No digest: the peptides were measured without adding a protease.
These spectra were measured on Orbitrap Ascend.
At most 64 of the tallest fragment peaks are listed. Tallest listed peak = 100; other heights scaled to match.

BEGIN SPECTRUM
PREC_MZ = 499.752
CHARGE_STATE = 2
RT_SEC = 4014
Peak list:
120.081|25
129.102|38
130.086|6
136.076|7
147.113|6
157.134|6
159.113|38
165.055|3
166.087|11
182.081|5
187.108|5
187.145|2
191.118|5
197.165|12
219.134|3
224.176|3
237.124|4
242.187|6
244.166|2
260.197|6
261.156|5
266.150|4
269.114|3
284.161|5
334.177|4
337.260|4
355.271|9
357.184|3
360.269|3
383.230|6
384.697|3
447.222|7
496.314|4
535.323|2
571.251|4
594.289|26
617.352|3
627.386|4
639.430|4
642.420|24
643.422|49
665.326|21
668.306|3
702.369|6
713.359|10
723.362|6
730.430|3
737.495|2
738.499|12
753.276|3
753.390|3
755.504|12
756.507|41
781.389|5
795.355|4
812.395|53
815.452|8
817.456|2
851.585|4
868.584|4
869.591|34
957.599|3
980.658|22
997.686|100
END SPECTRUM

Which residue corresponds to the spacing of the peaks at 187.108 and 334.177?
Subtraction gives 147.069, which matches the residue mass of phenylalanine (F) (147.068).

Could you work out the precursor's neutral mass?
Mass (neutral) 997.489 Da, computed as (m/z − 1.00728) × 2.

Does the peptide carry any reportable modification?
Nope.

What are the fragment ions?
- 120.081: imm(F)
- 129.102: y1-H2O
- 130.086: y1-NH3
- 147.113: y1
- 159.113: a2
- 187.108: b2
- 261.156: y2
- 334.177: b3
- 447.222: y4
- 594.289: y5
- 665.326: y6
- 812.395: y7

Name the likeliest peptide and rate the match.
SVFAFGENK (prob. 0.99)
Looks chimeric with: KLLPSVVLK (2+), giving b2 242.187, y2 260.197, b3 355.271, y6 642.420, b7 737.495, y7 755.504, y8 868.584